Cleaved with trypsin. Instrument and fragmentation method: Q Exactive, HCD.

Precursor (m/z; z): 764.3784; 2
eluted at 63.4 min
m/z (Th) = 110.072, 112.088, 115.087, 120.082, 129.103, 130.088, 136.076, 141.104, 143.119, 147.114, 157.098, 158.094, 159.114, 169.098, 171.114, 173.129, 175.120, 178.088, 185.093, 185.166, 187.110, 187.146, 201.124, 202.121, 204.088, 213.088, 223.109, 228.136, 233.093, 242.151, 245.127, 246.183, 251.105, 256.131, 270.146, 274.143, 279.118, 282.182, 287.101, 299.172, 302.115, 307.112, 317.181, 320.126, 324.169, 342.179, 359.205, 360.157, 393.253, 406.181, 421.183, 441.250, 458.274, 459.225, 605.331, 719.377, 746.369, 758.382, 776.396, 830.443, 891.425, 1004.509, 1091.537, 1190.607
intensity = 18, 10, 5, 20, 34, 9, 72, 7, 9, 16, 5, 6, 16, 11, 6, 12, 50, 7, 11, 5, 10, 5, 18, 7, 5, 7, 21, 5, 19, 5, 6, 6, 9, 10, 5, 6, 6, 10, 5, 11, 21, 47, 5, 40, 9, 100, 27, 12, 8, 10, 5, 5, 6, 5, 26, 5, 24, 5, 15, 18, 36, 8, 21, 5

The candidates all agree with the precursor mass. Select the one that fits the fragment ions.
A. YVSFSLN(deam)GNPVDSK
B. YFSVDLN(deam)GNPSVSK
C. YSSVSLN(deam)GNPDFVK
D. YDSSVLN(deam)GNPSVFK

C

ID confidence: 99%
Assigned peaks: imm(F) 120.082, y1-H2O+ 129.103, y1-NH3+ 130.088, imm(Y) 136.076, y1+ 147.114, a2+ 223.109, b2-H2O+ 233.093, y2+ 246.183, b2+ 251.105, internal SSV-H2O 256.131, internal SSV 274.143, internal N(deam)GN 287.101, b3-H2O+ 320.126, internal PDF 360.157, y3+ 393.253, internal PDFV 459.225, y5+ 605.331, y6+ 719.377, y7-H2O+ 758.382, y7+ 776.396, y8+ 891.425, y9+ 1004.509, y10+ 1091.537, y11+ 1190.607